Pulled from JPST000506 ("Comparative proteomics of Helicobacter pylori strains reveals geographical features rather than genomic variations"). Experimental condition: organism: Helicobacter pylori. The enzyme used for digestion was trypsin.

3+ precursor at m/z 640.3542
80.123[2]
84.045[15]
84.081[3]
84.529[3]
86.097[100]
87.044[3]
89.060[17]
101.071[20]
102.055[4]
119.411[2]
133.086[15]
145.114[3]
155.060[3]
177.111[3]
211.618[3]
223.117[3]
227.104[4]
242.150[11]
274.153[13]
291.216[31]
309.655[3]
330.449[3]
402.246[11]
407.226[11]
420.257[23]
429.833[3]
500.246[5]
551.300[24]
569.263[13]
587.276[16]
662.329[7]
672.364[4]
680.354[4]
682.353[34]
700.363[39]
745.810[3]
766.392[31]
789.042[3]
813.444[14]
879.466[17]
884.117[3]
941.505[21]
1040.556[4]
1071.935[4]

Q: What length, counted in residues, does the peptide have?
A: 14 residues.

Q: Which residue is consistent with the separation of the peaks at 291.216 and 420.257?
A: Gap of 129.041 observed, consistent with residue mass 129.043 for glutamate (E).

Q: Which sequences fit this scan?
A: [iTRAQ4plex]-EPESILQVLSQMEK[iTRAQ4plex]
Est. probability: 0.99

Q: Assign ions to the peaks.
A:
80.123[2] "n/a"
84.045[15] "immonium E-H2O"
84.081[3] "n/a"
84.529[3] "n/a"
86.097[100] "immonium L/I"
87.044[3] "n/a"
89.060[17] "n/a"
101.071[20] "immonium Q"
102.055[4] "immonium E"
119.411[2] "n/a"
133.086[15] "n/a"
145.114[3] "n/a"
155.060[3] "n/a"
177.111[3] "n/a"
211.618[3] "n/a"
223.117[3] "n/a"
227.104[4] "int. PE"
242.150[11] "int. LQ"
274.153[13] "b1+"
291.216[31] "y1+"
309.655[3] "n/a"
330.449[3] "n/a"
402.246[11] "y2-H2O+"
407.226[11] "n/a"
420.257[23] "y2+"
429.833[3] "n/a"
500.246[5] "b3+"
551.300[24] "y3+"
569.263[13] "b4-H2O+"
587.276[16] "b4+"
662.329[7] "y4-NH3+"
672.364[4] "a5+"
680.354[4] "n/a"
682.353[34] "b5-H2O+"
700.363[39] "b5+"
745.810[3] "n/a"
766.392[31] "y5+"
789.042[3] "n/a"
813.444[14] "b6+"
879.466[17] "y6+"
884.117[3] "n/a"
941.505[21] "b7+"
1040.556[4] "b8+"
1071.935[4] "n/a"

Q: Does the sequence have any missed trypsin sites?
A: No missed sites.

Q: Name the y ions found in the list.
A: y1, y2, y3, y5 and y6.